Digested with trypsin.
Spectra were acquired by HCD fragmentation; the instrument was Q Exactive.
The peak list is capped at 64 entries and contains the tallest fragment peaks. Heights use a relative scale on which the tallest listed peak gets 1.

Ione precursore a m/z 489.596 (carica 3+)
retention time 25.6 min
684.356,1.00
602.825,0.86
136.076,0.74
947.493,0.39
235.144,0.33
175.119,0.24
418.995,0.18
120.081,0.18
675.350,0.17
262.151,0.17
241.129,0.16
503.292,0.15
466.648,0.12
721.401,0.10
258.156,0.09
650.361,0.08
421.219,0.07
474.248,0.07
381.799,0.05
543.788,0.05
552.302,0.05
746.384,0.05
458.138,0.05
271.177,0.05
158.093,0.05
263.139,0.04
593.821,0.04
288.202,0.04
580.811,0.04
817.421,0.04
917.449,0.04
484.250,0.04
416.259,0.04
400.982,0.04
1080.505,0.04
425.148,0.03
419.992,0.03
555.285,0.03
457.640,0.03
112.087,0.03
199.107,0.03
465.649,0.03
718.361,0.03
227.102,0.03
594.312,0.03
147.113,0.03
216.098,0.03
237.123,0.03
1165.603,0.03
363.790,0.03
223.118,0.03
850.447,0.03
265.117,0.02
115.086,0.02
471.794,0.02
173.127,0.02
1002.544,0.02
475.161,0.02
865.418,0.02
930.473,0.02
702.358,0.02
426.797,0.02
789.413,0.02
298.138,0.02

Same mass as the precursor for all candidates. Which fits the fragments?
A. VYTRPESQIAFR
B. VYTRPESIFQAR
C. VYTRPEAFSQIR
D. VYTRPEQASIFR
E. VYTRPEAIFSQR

Candidate C.

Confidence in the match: confident
Annotated peaks: 175.119 (y1) | 288.202 (y2) | 416.259 (y3) | 503.292 (y4) | 650.361 (y5) | 721.401 (y6) | 850.447 (y7) | 947.493 (y8) | 474.248 (y8++) | 552.302 (y9++) | 602.825 (y10++) | 684.356 (y11++) | 263.139 (b2) | 746.384 (b6) | 817.421 (b7) | 158.093 (y1-NH3) | 271.177 (y2-NH3) | 930.473 (y8-NH3) | 543.788 (y9-NH3++) | 593.821 (y10-H2O++) | 594.312 (y10-NH3++) | 675.350 (y11-H2O++) | 235.144 (a2) | 199.107 (int. PE-CO) | 216.098 (int. SQ) | 227.102 (int. PE) | 237.123 (int. YT-CO) | 258.156 (int. TR) | 265.117 (int. YT) | 298.138 (int. PEA) | 421.219 (int. YTR) | 484.250 (int. TRPE) | 112.087 (immonium R-NH3) | 120.081 (immonium F) | 136.076 (immonium Y)